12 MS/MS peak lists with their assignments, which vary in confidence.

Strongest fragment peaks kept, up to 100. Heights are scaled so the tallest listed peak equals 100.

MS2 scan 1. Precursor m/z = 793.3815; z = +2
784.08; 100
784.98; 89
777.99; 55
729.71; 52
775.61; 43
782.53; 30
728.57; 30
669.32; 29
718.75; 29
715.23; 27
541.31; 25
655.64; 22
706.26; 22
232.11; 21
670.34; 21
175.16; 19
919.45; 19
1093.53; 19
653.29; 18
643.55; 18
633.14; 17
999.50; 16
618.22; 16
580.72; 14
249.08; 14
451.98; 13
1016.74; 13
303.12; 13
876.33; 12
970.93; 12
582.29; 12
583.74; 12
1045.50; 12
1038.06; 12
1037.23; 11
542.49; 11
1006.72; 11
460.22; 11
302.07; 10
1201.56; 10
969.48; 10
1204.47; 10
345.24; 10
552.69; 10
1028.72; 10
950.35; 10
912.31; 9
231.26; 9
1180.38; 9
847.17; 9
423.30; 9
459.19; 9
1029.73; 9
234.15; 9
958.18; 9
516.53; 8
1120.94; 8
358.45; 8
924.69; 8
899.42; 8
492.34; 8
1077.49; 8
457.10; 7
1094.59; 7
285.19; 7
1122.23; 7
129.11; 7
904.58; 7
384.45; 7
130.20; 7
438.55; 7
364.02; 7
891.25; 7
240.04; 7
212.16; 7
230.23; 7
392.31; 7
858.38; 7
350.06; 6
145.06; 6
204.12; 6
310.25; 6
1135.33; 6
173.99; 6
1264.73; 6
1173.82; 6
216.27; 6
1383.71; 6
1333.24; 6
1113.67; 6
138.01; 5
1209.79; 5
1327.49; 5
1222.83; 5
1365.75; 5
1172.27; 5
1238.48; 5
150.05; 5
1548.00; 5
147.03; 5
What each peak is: y1 175.16, y2 303.12, y4 541.31, y5 669.32, y6 782.53, y7 919.45, y7++ 460.22, y9 1093.53, y12++ 728.57, b3 364.02, b4 492.34, y2-H2O 285.19, y3-NH3 423.30, b8-NH3 899.42, a2 249.08, parent-H2O++ 784.08, y4 13C 542.49, y9 13C 1094.59
ID: EFSQSSHLQTHQR isolated at M+1 (99%)
Mods: none
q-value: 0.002

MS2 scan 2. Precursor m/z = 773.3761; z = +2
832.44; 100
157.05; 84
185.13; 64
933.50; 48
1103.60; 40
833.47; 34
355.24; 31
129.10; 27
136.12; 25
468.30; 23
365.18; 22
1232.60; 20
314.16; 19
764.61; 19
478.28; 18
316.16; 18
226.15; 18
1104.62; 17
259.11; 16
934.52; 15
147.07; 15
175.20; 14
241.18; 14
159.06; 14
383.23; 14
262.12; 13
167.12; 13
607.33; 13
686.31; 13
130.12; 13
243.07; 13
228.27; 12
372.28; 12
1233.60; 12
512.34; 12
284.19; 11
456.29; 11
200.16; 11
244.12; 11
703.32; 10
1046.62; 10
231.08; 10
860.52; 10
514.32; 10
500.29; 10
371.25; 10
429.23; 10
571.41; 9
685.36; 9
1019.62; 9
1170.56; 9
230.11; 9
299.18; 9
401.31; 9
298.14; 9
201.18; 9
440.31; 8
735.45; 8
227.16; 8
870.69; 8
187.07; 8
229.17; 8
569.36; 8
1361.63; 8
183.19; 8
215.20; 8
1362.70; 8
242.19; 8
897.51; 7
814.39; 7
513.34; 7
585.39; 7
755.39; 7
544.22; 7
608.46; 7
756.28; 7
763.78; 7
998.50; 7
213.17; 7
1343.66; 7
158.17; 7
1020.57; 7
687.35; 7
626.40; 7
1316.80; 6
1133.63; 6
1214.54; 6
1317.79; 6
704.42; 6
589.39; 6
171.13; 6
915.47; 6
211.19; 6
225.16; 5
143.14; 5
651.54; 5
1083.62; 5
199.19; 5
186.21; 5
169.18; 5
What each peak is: y1 147.07, y2 262.12, y3 365.18, y4 478.28, y5 607.33, y6 735.45, y7 832.44, y8 933.50, y9 1046.62, y10 1103.60, y11 1232.60, y12 1361.63, b2 185.13, b3 314.16, b5 500.29, y1-H2O 129.10, y5-H2O 589.39, y7-H2O 814.39, y8-H2O 915.47, y11-H2O 1214.54, y12-H2O 1343.66, b2-H2O 167.12, a2 157.05, a6 585.39, parent-H2O++ 764.61, y7 13C 833.47, y8 13C 934.52, y10 13C 1104.62, y11 13C 1233.60, y12 13C 1362.70
ID: ALEEGLTPQEICDK (99%)
Mods: none
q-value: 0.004

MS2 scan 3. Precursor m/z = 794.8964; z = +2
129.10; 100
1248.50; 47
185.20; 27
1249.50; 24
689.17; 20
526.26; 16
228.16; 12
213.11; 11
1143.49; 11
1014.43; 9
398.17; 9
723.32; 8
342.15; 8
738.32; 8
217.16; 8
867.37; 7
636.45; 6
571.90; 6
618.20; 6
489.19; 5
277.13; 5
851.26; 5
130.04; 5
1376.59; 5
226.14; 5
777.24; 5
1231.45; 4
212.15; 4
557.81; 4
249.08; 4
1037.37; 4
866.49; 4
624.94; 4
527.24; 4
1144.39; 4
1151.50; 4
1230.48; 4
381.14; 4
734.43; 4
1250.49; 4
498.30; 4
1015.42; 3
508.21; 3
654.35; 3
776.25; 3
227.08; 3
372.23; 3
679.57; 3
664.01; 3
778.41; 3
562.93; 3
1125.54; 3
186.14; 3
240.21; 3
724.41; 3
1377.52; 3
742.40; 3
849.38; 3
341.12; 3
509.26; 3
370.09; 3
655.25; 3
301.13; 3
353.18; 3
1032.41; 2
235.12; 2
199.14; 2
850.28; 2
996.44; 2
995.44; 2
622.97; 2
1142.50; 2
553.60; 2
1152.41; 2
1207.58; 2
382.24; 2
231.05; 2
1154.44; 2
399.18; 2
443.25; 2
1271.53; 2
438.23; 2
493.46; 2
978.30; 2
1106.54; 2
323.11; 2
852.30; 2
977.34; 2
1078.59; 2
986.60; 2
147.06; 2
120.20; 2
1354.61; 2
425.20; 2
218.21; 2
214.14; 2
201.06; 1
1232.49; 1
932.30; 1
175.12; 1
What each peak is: y2 235.12, y6 723.32, y7 851.26, y9 1037.37, y10 1151.50, y11 1248.50, y12 1376.59, y12++ 689.17, b2 213.11, b3 341.12, b4 438.23, b8 866.49, b10 1078.59, b11 1207.58, b12 1354.61, y11-H2O 1230.48, y11-NH3 1231.45, b8-NH3 849.38, a2 185.20, y6 13C 724.41, y7 13C 852.30, y10 13C 1152.41, y11-NH3 13C 1232.49, y11 13C 1249.50, y12 13C 1377.52
ID: IVKPNGEKPDEFES (99%)
Mods: none
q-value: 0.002
Peptide ends: one end was not made by the enzyme

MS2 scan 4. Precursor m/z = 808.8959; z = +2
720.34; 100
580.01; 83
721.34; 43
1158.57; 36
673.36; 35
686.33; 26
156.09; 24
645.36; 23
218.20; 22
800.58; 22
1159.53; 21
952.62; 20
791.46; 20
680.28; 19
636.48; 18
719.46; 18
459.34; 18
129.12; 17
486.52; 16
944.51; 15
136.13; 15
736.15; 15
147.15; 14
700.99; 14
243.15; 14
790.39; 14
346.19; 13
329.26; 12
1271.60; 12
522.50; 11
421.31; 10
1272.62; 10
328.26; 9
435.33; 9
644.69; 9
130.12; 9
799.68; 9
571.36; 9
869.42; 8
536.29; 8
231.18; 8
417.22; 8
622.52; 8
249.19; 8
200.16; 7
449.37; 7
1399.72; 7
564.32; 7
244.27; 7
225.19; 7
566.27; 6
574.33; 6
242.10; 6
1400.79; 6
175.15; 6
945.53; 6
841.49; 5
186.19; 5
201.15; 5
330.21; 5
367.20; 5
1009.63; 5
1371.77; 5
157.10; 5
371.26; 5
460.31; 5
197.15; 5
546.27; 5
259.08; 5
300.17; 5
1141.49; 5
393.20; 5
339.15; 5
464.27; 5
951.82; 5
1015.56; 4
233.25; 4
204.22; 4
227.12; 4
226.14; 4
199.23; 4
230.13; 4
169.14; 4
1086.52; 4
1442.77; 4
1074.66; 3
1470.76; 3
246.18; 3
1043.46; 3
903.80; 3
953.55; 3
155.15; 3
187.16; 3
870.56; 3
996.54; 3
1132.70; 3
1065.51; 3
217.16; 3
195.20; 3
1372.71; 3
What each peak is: y1 147.15, y2 218.20, y3 346.19, y4 459.34, y5 574.33, y6 645.36, y9 944.51, b3 449.37, b4 536.29, b5 673.36, b7 869.42, b7++ 435.33, b9 1043.46, b9++ 522.50, b10 1158.57, b10++ 580.01, b11 1271.60, b11++ 636.48, b12 1399.72, b13 1470.76, y2-H2O 200.16, y3-H2O 328.26, y3-NH3 329.26, b10-NH3 1141.49, a3 421.31, a7 841.49, a9 1015.56, a1 or y1-H2O 129.12, imm(Y) 136.13, y4 13C 460.31, b7 13C 870.56, y9 13C 945.53, b10 13C 1159.53, b11 13C 1272.62, b12 13C 1400.79
ID: RYESHPVCADLQAK (99%)
Mods: none
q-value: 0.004

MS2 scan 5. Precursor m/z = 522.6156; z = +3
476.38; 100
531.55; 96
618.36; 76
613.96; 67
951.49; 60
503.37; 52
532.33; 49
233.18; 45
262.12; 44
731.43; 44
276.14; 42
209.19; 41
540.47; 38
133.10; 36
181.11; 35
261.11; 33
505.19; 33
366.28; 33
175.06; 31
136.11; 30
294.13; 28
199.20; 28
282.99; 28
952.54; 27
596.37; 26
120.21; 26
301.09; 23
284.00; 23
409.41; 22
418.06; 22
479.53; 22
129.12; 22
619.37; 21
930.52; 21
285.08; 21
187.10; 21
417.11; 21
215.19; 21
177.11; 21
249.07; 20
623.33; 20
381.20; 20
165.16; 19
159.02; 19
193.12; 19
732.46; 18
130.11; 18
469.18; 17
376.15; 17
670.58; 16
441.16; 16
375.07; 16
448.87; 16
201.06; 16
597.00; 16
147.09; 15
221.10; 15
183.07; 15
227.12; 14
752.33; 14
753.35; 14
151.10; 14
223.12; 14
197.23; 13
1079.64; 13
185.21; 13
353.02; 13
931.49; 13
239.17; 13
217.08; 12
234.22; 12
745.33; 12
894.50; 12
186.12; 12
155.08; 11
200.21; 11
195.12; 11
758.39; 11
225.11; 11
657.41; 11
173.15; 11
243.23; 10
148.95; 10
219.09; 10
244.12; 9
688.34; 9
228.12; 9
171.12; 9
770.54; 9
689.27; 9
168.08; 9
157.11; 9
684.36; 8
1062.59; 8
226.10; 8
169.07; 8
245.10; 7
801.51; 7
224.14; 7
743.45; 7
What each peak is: y1 175.06, y4 503.37, y5 618.36, y6 731.43, y6++ 366.28, y7 894.50, y8 951.49, y8++ 476.38, y9 1079.64, y9++ 540.47, y10++ 613.96, y11++ 670.58, b2 227.12, y1-H2O 157.11, b4-H2O 469.18, imm(F) 120.21, imm(Y) 136.11, y5 13C 619.37, y6 13C 732.46, y8 13C 952.54
ID: EPIFQGYIDSLKR (99%)
Mods: none
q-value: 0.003
Peptide ends: one end was not made by the enzyme

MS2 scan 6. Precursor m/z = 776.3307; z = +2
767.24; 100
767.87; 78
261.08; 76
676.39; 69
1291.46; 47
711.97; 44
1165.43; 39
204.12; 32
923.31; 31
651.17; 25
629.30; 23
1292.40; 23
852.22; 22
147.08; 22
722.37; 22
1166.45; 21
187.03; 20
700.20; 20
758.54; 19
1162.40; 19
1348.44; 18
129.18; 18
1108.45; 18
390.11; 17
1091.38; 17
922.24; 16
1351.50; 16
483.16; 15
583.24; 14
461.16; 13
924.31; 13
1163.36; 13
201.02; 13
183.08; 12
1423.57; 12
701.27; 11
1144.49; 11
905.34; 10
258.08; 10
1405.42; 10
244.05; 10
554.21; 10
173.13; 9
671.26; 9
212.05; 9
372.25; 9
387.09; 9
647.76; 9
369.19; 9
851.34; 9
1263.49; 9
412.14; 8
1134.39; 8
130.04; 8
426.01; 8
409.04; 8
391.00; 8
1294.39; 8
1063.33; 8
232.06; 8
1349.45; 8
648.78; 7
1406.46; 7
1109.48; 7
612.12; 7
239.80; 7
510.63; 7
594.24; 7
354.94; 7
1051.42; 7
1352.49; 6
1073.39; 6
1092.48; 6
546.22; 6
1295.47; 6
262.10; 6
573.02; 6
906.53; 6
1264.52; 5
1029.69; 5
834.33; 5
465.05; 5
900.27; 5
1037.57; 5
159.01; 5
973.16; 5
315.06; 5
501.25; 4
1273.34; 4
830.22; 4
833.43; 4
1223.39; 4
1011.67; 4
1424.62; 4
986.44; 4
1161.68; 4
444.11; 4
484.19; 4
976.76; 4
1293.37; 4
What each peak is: y1 147.08, y2 204.12, y3 261.08, y4 390.11, y5 461.16, y7 629.30, y8 700.20, y9 851.34, y10 922.24, y11 1051.42, y12 1108.45, y13 1165.43, y13++ 583.24, y14++ 647.76, y15 1351.50, y15++ 676.39, y16++ 711.97, b2 201.02, b3 258.08, b4 387.09, b6 501.25, b8 701.27, b9 852.22, b10 923.31, b12 1091.38, b13 1162.40, b14 1291.46, b15 1348.44, b16 1405.42, y2-NH3 187.03, y3-NH3 244.05, y9-H2O 833.43, b2-H2O 183.08, b4-H2O 369.19, b6-H2O 483.16, b7-H2O 612.12, b12-H2O 1073.39, b13-H2O 1144.49, b14-H2O 1273.34, a2 173.13, a13 1134.39, a14 1263.49, y10-NH3 or b10-H2O 905.34, parent-H2O++ 767.24, b6-H2O 13C 484.19, b10 13C 924.31, b12 13C 1092.48, y12 13C 1109.48, b13 13C 1163.36, y13 13C 1166.45, b14 13C 1292.40, b15 13C 1349.45, y15 13C 1352.49, b16 13C 1406.46
ID: EAGEGGEAEAPAAEGGK, carrying a sodium ion in place of a proton (+21.982 Da) at an undetermined site (90%)

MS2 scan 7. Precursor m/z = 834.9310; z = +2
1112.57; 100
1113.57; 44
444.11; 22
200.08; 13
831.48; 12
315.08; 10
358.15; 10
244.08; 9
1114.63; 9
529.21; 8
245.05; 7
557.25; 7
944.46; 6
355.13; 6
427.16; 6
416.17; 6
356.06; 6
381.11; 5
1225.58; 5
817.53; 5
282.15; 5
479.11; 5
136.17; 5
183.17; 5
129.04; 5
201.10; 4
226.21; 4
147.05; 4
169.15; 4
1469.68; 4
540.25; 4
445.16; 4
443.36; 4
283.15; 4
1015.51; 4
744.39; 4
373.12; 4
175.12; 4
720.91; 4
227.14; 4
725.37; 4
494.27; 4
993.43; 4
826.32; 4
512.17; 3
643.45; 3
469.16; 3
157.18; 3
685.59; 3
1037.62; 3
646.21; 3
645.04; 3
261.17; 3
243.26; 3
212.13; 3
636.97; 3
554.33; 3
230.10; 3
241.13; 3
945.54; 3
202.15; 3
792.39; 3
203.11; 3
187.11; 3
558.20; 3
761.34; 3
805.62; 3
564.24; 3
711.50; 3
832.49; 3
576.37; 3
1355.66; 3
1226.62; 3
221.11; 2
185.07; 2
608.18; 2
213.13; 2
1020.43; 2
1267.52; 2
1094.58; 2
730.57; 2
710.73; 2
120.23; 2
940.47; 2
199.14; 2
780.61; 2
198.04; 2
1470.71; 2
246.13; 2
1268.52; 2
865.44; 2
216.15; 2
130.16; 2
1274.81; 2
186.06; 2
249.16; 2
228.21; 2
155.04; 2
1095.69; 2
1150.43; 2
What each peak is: y7 744.39, y8 831.48, y9 944.46, y10 1015.51, y11 1112.57, y12 1225.58, y14 1469.68, b2 200.08, b3 315.08, b4 444.11, b5 557.25, b7 725.37, b2-NH3 183.17, b4-NH3 427.16, a5 529.21, b4 13C 445.16, y8 13C 832.49, y9 13C 945.54, y11 13C 1113.57, y12 13C 1226.62, y14 13C 1470.71
ID: AQDEIPALSVSRPQTG (98%)
Mods: none
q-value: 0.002
Peptide ends: one end was not made by the enzyme

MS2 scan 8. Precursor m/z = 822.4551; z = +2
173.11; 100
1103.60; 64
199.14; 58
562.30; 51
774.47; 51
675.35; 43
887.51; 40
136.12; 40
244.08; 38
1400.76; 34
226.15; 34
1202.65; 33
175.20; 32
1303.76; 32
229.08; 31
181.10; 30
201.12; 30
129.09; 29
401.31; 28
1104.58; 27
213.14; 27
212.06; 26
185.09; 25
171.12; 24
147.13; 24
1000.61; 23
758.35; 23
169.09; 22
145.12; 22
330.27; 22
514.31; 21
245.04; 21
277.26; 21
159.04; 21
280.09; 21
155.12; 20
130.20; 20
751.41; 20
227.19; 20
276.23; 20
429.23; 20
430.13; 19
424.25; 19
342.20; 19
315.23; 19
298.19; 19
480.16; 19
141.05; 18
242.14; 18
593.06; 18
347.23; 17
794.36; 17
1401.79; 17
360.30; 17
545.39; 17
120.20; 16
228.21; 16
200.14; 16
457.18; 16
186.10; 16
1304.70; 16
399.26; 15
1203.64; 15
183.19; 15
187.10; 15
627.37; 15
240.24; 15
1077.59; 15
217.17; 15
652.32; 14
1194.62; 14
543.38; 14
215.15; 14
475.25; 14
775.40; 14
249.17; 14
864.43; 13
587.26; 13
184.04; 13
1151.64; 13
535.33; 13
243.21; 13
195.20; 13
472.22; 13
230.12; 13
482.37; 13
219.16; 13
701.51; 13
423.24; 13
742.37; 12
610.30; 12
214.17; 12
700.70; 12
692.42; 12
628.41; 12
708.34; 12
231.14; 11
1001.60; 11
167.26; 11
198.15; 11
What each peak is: y1 147.13, y2 276.23, y3 347.23, y4 475.25, y5 562.30, y6 675.35, y7 774.47, y8 887.51, y9 1000.61, y10 1103.60, y11 1202.65, y12 1303.76, y12++ 652.32, y13 1400.76, b2 173.11, b3 244.08, y1-H2O 129.09, y4-H2O 457.18, b2-H2O 155.12, b3-H2O 226.15, b5-H2O 424.25, b12-H2O 1151.64, a2 145.12, y7 13C 775.40, y9 13C 1001.60, y10 13C 1104.58, y11 13C 1203.64, y12 13C 1304.70, y13 13C 1401.79
ID: TAAPTVCLLVLSQAEK (99%)
Mods: none
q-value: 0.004

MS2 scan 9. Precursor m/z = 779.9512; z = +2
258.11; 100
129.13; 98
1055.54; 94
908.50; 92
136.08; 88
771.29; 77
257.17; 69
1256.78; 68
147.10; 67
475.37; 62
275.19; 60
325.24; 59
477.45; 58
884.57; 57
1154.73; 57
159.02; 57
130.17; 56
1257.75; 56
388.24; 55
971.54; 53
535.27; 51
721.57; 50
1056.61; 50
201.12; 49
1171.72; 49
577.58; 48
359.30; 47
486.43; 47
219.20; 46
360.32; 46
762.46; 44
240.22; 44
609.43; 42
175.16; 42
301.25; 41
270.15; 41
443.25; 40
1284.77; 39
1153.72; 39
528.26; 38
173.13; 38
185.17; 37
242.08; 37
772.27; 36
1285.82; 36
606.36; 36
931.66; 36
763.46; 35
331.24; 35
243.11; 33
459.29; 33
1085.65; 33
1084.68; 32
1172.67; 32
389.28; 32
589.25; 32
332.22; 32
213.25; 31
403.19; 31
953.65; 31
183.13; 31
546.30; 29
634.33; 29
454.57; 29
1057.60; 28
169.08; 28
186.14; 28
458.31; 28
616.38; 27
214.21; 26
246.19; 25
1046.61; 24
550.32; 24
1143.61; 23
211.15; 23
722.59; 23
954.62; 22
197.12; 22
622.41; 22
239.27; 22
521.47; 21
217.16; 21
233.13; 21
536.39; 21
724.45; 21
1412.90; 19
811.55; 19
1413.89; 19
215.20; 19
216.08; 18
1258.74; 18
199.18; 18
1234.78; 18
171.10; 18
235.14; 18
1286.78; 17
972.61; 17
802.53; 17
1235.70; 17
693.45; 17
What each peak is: y1 147.10, y2 275.19, y3 388.24, y4 475.37, y11 1234.78, b2 169.08, b3 325.24, b5 521.47, b6 622.41, b7 721.57, b8 884.57, b9 971.54, b10 1084.68, b11 1171.72, b12 1284.77, b13 1412.90, y1-H2O 129.13, y2-H2O 257.17, y4-NH3 458.31, b11-H2O 1153.72, a7 693.45, parent-H2O++ 771.29, imm(Y) 136.08, b7 13C 722.59, b9 13C 972.61, b11 13C 1172.67, y11 13C 1235.70, b12 13C 1285.82, b13 13C 1413.89
ID: PARPVTVYSISLQK (99%)
Mods: none
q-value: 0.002

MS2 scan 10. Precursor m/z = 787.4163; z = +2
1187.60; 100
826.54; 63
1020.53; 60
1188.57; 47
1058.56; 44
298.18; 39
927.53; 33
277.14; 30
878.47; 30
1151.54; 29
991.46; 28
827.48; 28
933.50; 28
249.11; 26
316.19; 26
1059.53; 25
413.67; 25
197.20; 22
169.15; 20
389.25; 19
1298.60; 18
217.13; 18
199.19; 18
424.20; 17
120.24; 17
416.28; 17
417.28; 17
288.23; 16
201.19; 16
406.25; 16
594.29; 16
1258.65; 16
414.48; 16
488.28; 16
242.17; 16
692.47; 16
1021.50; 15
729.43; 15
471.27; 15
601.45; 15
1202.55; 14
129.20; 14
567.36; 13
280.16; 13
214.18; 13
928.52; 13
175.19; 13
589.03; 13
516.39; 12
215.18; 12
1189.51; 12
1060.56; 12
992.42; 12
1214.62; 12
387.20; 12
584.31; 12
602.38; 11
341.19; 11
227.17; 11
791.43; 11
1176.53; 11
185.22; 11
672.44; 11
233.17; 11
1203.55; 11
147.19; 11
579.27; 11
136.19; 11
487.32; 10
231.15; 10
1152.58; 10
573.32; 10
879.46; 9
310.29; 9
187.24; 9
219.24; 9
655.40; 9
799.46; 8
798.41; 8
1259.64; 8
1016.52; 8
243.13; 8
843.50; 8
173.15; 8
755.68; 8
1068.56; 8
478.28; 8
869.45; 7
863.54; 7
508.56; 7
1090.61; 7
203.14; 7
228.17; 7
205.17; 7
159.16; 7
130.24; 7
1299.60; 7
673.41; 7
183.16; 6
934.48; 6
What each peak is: y1 175.19, y4 478.28, y5 579.27, y6 692.47, y7 791.43, y8 878.47, y9 991.46, y10 1090.61, y11 1187.60, y12 1258.65, b2 217.13, b3 316.19, b4 387.20, b2-H2O 199.19, b3-H2O 298.18, a3 288.23, a11 1068.56, y8 13C 879.46, y9 13C 992.42, y11 13C 1188.57, y12 13C 1259.64
ID: ESVAPVLSVLTECAR (99%)
Mods: none
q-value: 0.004

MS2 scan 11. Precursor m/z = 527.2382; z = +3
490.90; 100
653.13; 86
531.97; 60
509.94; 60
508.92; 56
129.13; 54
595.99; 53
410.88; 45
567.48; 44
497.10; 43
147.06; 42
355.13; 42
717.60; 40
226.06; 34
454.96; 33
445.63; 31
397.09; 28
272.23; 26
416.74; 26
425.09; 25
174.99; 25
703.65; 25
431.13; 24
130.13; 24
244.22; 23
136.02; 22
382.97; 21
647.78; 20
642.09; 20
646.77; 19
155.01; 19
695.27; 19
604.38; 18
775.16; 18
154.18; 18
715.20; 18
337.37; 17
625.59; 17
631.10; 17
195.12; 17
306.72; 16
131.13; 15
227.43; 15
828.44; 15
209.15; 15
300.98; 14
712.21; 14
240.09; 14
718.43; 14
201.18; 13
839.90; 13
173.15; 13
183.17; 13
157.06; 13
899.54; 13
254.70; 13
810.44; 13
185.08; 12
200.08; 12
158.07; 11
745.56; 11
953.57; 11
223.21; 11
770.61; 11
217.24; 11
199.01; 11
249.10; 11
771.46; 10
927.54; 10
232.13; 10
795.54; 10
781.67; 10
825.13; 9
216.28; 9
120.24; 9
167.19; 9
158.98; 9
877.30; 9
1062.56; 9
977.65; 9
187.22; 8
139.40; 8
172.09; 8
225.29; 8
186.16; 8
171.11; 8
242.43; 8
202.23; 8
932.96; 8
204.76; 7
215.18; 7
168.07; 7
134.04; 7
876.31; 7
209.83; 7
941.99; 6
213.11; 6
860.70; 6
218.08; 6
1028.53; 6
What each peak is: y1 174.99, y2 272.23, y5 631.10, y13++ 653.13, y14++ 703.65, b2 173.15, b2-H2O 155.01, y8++ or b10++ 431.13
ID: GDTDGGSKAASM[+15.9949]DPPR isolated at M+2 (65%)

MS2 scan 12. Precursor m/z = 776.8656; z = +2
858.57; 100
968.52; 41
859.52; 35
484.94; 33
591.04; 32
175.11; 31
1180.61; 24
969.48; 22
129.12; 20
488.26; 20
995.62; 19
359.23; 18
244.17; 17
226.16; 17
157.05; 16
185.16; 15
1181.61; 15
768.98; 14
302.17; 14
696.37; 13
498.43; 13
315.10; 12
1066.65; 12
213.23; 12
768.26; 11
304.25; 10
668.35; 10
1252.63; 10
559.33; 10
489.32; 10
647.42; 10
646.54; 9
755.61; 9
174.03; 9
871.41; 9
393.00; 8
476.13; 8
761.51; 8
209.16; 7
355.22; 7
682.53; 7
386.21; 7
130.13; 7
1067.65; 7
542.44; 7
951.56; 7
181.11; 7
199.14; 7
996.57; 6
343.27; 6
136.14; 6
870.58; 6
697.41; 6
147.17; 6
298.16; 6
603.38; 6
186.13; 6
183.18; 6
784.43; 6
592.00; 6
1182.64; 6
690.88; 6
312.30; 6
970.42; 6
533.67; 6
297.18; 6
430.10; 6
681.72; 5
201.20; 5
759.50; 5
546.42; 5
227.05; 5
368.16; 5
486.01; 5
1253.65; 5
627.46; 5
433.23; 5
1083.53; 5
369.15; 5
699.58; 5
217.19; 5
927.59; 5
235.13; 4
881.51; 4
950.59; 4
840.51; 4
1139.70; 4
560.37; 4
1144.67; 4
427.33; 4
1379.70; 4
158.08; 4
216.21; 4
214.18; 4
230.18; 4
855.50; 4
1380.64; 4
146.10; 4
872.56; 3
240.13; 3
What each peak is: y1 175.11, y2 304.25, y3 433.23, y4 546.42, y5 647.42, y6 784.43, y6++ 393.00, y7 871.41, y8 968.52, y8++ 484.94, y9 1083.53, y10 1180.61, y10++ 591.04, b1 157.05, b2 244.17, y8-NH3 951.56, y11-H2O++ 646.54, y12-NH3 1379.70, b2-H2O 226.16, b3-H2O 355.22, a1 129.12, a2 216.21, y7 13C 872.56, y8 13C 969.48, y10 13C 1181.61, y12-NH3 13C 1380.64
ID: [+43.0058]-LSEPDPSHTLEER (85%)
Mods: carbamylation on the N-terminus
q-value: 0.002

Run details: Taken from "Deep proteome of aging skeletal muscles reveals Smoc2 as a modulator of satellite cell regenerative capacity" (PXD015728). This sample is of Homo sapiens origin. Digestion enzyme: trypsin. For these measurements the instrument was Orbitrap Fusion Lumos. Fragments were measured at unit resolution, so match them within 0.5 m/z.